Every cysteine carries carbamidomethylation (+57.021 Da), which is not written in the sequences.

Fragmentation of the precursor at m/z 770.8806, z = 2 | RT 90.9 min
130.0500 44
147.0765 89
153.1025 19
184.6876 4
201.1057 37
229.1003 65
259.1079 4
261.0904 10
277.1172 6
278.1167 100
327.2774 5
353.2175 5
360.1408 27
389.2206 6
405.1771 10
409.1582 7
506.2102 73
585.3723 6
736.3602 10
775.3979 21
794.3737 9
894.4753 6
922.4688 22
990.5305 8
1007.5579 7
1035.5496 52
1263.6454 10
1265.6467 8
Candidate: KIEFEQFLPMMQ
Match probability: 99%
Runners-up: none close
Backbone bonds with an ion: 6 of 11
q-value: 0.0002
Protein: Myosin light chain 1/3, skeletal muscle isoform (Myl1, P05977)
Organism: Mus musculus
Order not fixed by the main ion series: K1-Q6
Explained peaks:
  278.1167 y2
  147.0765 y1
  506.2102 y4
  229.1003 PM internal
  1035.5496 b8
  130.0500 y1-NH3
  201.1057 PM-CO internal
  360.1408 PMM internal
  922.4688 b7
  775.3979 b6
  1263.6454 b10
  261.0904 y2-NH3
  405.1771 FEQ internal
  409.1582 y3
  1007.5579 a8
  894.4753 a7
  389.2206 QFL internal
  277.1172 EF internal
  353.2175 b3-H2O
  259.1079 EF-H2O internal

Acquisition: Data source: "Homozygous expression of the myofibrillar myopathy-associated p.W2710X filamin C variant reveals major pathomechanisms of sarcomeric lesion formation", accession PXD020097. Organism(s): Mus musculus. The sample: material: soleus muscle fiber sarcoplasm, laser-microdissected; extract: tryptic digest. Cleaved with trypsin. Acquired on Q Exactive.